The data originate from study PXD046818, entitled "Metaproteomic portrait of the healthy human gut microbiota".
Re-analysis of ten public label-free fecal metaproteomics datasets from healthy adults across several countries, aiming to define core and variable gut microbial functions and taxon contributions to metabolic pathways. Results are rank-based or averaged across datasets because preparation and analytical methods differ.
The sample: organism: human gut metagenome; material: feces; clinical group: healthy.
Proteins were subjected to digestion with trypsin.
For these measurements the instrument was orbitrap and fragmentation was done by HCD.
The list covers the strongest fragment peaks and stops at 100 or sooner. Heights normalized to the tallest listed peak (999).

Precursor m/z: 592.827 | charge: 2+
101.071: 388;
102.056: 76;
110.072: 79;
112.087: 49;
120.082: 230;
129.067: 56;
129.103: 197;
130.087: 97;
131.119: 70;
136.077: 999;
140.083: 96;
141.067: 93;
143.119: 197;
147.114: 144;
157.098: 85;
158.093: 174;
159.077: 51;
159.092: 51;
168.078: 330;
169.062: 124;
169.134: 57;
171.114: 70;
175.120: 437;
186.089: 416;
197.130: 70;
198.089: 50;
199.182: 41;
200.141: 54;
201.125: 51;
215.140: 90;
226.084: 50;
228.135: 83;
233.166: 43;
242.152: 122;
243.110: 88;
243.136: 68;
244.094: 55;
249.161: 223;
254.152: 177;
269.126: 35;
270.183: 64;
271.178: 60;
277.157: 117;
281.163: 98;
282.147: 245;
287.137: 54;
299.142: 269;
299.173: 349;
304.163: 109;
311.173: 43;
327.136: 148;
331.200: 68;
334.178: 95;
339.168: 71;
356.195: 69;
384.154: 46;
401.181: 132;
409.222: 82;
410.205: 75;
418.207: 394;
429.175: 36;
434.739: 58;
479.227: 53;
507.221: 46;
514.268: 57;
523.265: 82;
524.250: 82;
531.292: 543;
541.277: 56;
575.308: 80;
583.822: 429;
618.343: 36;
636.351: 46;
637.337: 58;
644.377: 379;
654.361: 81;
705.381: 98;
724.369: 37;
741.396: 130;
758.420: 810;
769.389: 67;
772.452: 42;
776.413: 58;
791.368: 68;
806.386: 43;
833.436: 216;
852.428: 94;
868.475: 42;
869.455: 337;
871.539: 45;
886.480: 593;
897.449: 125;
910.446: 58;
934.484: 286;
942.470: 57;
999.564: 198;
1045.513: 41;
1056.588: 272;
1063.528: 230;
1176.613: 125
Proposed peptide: QGLQNLLNER
Confidence in the match: firm, 99%
Chemical formula: C49H85N17O17 | Matched intensity: 59% | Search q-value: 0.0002 | Observed mass: 1183.639 Da | Order not shown by the fragments: none
Interpreted peaks:
| m/z | ion |
|---|---|
| 175.12 | y1 |
| 304.16 | y2 |
| 418.21 | y3 |
| 531.29 | y4 |
| 644.38 | y5 |
| 758.42 | y6 |
| 886.48 | y7 |
| 999.56 | y8 |
| 1056.59 | y9 |
| 186.09 | b2 |
| 299.17 | b3 |
| 541.28 | b5 |
| 654.36 | b6 |
| 287.14 | y2-17 |
| 401.18 | y3-17 |
| 514.27 | y4-17 |
| 741.40 | y6-17 |
| 868.48 | y7-18 |
| 869.46 | y7-17 |
| 434.74 | y7-18^2 |
| 168.08 | b2-18 |
| 169.06 | b2-17 |
| 281.16 | b3-18 |
| 282.15 | b3-17 |
| 409.22 | b4-18 |
| 410.21 | b4-17 |
| 523.27 | b5-18 |
| 524.25 | b5-17 |
| 636.35 | b6-18 |
| 637.34 | b6-17 |
| 101.07 | a1 |
| 158.09 | a2 |
| 271.18 | a3 |
| 583.82 | precursor-18^2 |
| 143.12 | int(GL-28) |
| 171.11 | int(GL) |
| 200.14 | int(NL-28) |
| 226.08 | int(NE-18) |
| 228.14 | int(NL) |
| 242.15 | int(LQ) |
| 243.11 | int(QN) |
| 244.09 | int(NE) |
| 356.20 | int(LQN) |
| 102.06 | E immonium |
| 112.09 | R-17 immonium |
Likely co-fragmented peptide: VGIYYLETGASMRPSK/3 at m/z 591.31, with y1 147.11, b2 157.10, b3 270.18, y3 331.20, y5 618.34, y6 705.38, y7 776.41, y8 833.44, y9 934.48, y10 1063.53, y11 1176.61